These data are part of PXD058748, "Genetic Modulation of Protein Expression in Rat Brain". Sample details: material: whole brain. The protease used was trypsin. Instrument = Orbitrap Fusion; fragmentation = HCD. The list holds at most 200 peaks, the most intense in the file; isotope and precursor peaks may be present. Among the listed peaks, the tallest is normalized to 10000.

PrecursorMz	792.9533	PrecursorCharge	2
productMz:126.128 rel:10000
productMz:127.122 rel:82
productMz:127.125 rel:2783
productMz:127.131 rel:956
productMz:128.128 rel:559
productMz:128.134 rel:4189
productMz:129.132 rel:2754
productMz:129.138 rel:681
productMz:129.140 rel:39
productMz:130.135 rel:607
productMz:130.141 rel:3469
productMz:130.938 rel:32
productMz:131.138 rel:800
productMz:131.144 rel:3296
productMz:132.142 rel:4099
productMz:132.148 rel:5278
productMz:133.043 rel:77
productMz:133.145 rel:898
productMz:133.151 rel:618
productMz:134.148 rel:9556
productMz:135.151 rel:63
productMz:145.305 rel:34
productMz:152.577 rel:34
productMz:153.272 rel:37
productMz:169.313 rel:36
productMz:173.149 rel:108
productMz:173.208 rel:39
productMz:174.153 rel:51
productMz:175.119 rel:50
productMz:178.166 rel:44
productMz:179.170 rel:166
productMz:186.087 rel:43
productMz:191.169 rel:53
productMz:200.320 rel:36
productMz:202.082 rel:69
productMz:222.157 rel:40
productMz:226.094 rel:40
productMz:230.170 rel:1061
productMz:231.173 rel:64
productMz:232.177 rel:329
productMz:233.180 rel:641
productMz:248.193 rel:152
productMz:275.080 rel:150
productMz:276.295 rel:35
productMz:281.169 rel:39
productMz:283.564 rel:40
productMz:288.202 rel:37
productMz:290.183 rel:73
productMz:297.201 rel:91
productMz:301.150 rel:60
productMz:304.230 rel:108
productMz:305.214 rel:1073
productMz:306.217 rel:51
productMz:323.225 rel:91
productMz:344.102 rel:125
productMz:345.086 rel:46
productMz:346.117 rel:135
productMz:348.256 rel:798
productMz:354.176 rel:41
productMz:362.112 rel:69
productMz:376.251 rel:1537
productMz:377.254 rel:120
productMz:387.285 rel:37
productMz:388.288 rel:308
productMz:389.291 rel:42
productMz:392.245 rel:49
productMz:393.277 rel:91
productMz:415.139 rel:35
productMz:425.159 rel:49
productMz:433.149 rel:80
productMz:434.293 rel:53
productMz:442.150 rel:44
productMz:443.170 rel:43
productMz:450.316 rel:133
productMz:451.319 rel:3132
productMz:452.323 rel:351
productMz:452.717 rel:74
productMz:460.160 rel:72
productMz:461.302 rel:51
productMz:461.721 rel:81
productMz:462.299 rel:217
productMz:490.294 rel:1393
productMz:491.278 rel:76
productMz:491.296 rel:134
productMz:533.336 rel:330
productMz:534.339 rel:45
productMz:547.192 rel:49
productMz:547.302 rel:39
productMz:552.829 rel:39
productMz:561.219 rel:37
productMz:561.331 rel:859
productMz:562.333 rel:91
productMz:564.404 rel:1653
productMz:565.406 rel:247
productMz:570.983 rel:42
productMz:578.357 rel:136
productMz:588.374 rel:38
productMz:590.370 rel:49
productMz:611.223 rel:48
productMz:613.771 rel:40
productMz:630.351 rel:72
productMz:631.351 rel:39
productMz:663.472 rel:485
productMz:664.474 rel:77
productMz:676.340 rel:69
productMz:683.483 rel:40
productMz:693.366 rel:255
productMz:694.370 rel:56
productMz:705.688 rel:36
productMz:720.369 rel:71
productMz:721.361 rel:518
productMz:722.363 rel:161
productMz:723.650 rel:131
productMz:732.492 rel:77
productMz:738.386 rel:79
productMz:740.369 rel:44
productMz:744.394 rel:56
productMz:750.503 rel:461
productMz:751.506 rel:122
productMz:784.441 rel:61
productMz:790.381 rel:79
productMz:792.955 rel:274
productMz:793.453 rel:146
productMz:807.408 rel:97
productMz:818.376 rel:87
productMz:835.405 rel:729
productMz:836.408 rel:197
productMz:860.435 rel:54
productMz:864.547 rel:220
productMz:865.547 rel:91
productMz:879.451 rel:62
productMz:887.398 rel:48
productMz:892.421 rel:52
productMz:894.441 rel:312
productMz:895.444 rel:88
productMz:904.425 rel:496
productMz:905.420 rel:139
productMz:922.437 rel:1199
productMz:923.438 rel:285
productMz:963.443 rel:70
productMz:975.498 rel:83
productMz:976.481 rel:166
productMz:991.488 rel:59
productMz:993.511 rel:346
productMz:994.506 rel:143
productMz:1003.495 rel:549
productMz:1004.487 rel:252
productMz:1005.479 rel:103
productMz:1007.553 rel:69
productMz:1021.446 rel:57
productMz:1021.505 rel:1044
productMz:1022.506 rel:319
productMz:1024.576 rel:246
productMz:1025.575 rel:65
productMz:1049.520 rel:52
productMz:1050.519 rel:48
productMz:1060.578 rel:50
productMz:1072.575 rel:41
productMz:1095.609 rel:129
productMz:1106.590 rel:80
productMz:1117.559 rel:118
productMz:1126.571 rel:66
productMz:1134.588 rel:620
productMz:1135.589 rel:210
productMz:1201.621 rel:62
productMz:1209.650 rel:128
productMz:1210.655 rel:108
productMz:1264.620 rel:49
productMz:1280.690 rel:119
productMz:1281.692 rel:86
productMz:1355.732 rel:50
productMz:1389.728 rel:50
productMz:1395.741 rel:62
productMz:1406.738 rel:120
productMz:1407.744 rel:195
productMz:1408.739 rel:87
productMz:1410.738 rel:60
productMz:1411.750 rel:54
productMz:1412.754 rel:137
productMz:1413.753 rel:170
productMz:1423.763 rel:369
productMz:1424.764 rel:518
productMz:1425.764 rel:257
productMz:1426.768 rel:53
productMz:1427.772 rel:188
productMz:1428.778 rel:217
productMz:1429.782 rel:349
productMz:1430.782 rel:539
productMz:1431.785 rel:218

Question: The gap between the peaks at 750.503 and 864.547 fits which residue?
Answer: Observed 114.044, residue mass 114.043, matched to asparagine (N).

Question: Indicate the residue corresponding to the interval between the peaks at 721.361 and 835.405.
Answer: Observed 114.044, residue mass 114.043, matched to asparagine (N).

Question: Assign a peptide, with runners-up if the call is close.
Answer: (tmtpro)-ANAC(cam)NSVIK(tmtpro) (confidence 0.99)

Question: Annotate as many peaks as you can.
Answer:
126.128,reporter
127.122,reporter
127.125,reporter
127.131,reporter
128.128,reporter
128.134,reporter
129.132,reporter
129.138,reporter
129.140,reporter
130.135,reporter
130.141,reporter
131.138,reporter
131.144,reporter
132.142,reporter
132.148,reporter
133.043,immonium C(cam)
133.145,reporter
133.151,reporter
134.148,reporter
135.151,reporter
186.087,int NA
202.082,int NS
275.080,int C(cam)N
301.150,int NSV
305.214,cleaved tag
306.217,cleaved tag M+1
344.102,int C(cam)NS-H2O
346.117,int NAC(cam)
348.256,a1
362.112,int C(cam)NS
376.251,b1
377.254,b1 M+1
433.149,int AC(cam)NS
434.293,y1-NH3
451.319,y1
452.323,y1 M+1
460.160,int NAC(cam)N
462.299,a2
490.294,b2
491.296,b2 M+1
533.336,a3
534.339,a3 M+1
561.331,b3
562.333,b3 M+1
564.404,y2
565.406,y2 M+1
663.472,y3
664.474,y3 M+1
693.366,a4
694.370,a4 M+1
721.361,b4
722.363,b4 M+1
732.492,y4-H2O
750.503,y4
751.506,y4 M+1
784.441,precursor-NH3^2
792.955,precursor^2
793.453,precursor^2 M+1
807.408,a5
818.376,b5-NH3
835.405,b5
836.408,b5 M+1
864.547,y5
865.547,y5 M+1
894.441,a6
895.444,a6 M+1
904.425,b6-H2O
922.437,b6
923.438,b6 M+1
993.511,a7
994.506,a7 M+1
1003.495,b7-H2O
1007.553,y6-NH3
1021.505,b7
1022.506,b7 M+1
1024.576,y6
1025.575,y6 M+1
1095.609,y7
1106.590,a8
1117.559,b8-NH3
1134.588,b8
1135.589,b8 M+1
1209.650,y8
1210.655,y8 M+1

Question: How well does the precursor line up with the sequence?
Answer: The m/z calculates to 792.9548, so the error is -1.9 ppm.